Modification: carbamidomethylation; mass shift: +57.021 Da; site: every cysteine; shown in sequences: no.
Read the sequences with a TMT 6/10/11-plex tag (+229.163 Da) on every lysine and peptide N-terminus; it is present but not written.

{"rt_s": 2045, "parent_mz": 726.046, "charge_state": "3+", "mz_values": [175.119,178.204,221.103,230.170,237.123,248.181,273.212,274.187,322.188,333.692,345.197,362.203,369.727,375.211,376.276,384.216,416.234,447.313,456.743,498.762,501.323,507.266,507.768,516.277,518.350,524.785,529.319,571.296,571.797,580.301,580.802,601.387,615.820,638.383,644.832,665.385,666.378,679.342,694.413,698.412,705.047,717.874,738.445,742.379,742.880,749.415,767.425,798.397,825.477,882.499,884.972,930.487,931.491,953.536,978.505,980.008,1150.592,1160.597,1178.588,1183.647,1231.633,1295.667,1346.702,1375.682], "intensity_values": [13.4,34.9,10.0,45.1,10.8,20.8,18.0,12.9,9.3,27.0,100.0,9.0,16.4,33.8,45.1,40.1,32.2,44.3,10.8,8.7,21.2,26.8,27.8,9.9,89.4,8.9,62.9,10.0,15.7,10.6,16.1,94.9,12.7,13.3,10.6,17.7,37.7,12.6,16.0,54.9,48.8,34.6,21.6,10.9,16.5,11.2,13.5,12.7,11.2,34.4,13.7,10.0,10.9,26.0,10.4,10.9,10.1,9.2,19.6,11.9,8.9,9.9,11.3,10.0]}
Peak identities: y1 +K at 376.276, y2 +A at 447.313, y3 +A at 518.350, y4 +M[Oxidation] at 665.385, b1 +N[Deamidated] at 345.197, b2 +A at 416.234, b3 +I at 529.319, b4 +H at 666.378, b4++ at 333.692, b5 +T at 767.425, b5++ at 384.216, b6 +Y at 930.487, b7++ +T at 516.277, b8++ +Q at 580.301, b9++ +A at 615.820, y4-CH4SO at 601.387, y5-CH4SO at 738.445, y6-CH4SO at 825.477, y7-CH4SO at 882.499, y8-CH4SO at 953.536, b5-H2O at 749.415, b5-H2O++ at 375.211, b6-H2O++ at 456.743, b7-H2O++ at 507.266, b8-H2O++ at 571.296, a3 at 501.323, a4 at 638.383, internal-AIH at 322.188, tag ion at 230.170, b7-H2O++ iso1 at 507.768, b6 iso1 at 931.491
Top candidate: N[Deamidated]AIHTYTQAGSHM[Oxidation]AAK
Probability: 99%
Lower-ranked matches: nothing close
Modifications: deamidation on N1 and oxidation on M13 | Calculated monoisotopic mass: 2175.1148 Da | Bond coverage: 13 of 15 | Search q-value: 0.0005 | Taxon: Mus musculus

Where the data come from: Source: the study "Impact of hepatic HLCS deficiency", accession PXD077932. In terms of species, the sample is from Mus musculus. Sample details: run type: fraction series; material: liver; genotype: Hlcs floxed; time: 24 h fasted; tmt mix: eGFP-injected control and iCre-injected Hlcs liver knockout; fraction: 13. Cleavage enzyme: trypsin. Instrument: Orbitrap Fusion Lumos, HCD.